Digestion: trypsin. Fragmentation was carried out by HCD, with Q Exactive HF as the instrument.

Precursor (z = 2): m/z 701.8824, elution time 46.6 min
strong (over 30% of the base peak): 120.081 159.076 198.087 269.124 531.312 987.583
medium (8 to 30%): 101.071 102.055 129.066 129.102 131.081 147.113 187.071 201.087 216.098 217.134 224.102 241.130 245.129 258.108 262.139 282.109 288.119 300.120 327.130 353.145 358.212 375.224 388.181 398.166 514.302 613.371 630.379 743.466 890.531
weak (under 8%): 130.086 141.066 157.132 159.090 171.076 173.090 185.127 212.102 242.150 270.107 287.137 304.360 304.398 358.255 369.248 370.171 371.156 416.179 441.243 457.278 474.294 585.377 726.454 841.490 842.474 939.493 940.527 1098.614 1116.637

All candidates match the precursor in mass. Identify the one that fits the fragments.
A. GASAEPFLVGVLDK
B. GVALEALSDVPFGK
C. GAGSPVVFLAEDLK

A
b and y ions with a match: 14 for A, 1 for B and 4 for C.

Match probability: 99%
Peak annotations:
147.113 → y1
262.139 → y2
375.224 → y3
474.294 → y4
531.312 → y5
630.379 → y6
743.466 → y7
890.531 → y8
987.583 → y9
1116.637 → y10
129.066 → b2
216.098 → b3
287.137 → b4
416.179 → b5
129.102 → y1-18
130.086 → y1-17
1098.614 → y10-18
198.087 → b3-18
269.124 → b4-18
398.166 → b5-18
101.071 → a2
388.181 → a5
131.081 → AS-28 internal
141.066 → AS-18 internal
159.076 → AS internal
173.090 → AE-28 internal
201.087 → AE internal
217.134 → PF-28 internal
245.129 → PF internal
270.107 → SAE-18 internal
288.119 → SAE internal
358.212 → PFL internal
369.248 → LVGV internal
457.278 → PFLV internal
514.302 → PFLVG internal
613.371 → PFLVGV internal
102.055 → immonium E
120.081 → immonium F